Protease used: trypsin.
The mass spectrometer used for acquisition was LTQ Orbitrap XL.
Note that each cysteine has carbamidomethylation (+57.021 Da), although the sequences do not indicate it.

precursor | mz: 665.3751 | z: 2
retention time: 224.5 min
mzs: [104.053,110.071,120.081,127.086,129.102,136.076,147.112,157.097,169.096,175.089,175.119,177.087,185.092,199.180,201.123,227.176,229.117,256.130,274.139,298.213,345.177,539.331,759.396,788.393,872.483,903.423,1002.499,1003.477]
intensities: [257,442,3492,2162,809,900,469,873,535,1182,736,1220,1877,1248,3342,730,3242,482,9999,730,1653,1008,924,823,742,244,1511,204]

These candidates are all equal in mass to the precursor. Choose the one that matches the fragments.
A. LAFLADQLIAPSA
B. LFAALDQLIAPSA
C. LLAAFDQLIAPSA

C

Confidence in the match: very strong, 99%
Marked peaks: 177.087: y2, 274.139: y3, 345.177: y4, 227.176: b2, 298.213: b3, 759.396: b7, 872.483: b8, 256.130: y3-H2O, 199.180: a2, 157.097: internal PS-CO, 169.096: internal AP, 185.092: internal PS, 120.081: immonium F